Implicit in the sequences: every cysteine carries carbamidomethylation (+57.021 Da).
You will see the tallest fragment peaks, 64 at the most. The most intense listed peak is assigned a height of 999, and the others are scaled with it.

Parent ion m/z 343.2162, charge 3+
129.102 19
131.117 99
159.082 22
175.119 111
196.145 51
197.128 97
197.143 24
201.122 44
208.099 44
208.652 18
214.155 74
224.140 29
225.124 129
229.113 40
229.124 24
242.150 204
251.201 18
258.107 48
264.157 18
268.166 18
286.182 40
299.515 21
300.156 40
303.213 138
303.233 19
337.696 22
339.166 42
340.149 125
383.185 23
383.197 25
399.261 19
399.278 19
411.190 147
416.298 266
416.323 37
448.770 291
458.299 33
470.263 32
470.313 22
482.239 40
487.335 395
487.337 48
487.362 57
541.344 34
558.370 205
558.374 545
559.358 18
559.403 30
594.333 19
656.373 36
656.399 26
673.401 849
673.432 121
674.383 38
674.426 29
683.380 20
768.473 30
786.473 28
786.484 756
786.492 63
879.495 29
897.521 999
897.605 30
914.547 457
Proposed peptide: IQLDAALKR
How sure: secure, 99%
PTMs: none
Precursor error: +8.0 ppm
Measured neutral mass: 1026.627 Da
Order taken from the database: none
Ions assigned: [(175.119, "y1 +R"), (303.213, "y2 +K"), (416.298, "y3 +L"), (208.652, "y3++"), (487.335, "y4 +A"), (558.374, "y5 +A"), (673.401, "y6 +D"), (786.484, "y7 +L"), (914.547, "y8 +Q"), (242.150, "b2 +IQ"), (470.263, "b4 +LD"), (399.278, "y3-NH3"), (470.313, "y4-NH3"), (541.344, "y5-NH3"), (656.373, "y6-NH3"), (768.473, "y7-H2O"), (897.521, "y8-NH3"), (448.770, "y8-H2O++"), (224.140, "b2-H2O"), (225.124, "b2-NH3"), (594.333, "b6-H2O"), (214.155, "a2"), (258.107, "int(DAA)"), (300.156, "int(LDA)")]

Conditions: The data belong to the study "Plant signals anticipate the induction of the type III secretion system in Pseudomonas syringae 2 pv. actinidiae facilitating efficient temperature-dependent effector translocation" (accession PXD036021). Species of origin: Pseudomonas syringae. Secretome of Pseudomonas syringae pv. actinidiae biovar 3 was compared after 24 h in hrp-inducing minimal medium with or without kiwifruit or tomato leaf extract. The study asks how plant signals and temperature affect type III secretion and protein secretion. Proteins were proteolysed with trypsin. Instrument | TripleTOF 5600.